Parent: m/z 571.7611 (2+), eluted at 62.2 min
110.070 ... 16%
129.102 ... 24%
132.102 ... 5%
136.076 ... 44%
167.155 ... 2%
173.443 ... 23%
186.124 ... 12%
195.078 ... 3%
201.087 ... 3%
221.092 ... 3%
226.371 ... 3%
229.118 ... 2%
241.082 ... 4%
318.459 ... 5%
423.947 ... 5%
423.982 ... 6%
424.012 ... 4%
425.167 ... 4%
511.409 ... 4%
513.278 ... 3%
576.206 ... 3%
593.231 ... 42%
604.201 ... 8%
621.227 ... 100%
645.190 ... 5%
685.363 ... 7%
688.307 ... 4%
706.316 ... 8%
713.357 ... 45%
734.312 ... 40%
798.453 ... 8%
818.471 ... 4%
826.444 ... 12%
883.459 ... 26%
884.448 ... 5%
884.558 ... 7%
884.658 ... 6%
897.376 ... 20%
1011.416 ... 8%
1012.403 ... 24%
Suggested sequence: (pyro)-QENEHIYNL (confidence 99%)
Modifications: cyclisation to pyroglutamate on the N-terminus
Chemical formula: C50H71N13O18
Calculated mass: 1141.5040 Da
Share of listed intensity explained: 53%
Protein: PAT complex subunit CCDC47 (CCDC47, Q96A33)
Residues: 199-207
Protein's organism: Homo sapiens
Order not shown by the fragments: Q1-E2, N3-H5
Fragment ions: [(110.070, "imm H"), (132.102, "y1"), (136.076, "imm Y"), (229.118, "y2-NH3"), (241.082, "b2"), (593.231, "a5"), (604.201, "b5-NH3"), (621.227, "b5"), (706.316, "a6"), (734.312, "b6"), (897.376, "b7"), (1011.416, "b8")]

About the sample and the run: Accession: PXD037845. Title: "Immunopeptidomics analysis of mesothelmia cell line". The sample was obtained from Homo sapiens. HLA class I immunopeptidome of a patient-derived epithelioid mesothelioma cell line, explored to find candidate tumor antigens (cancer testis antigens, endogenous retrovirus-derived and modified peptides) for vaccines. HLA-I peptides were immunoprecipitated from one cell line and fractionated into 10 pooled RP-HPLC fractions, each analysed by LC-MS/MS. Protease: none. Measurements were performed with Orbitrap Fusion as the instrument.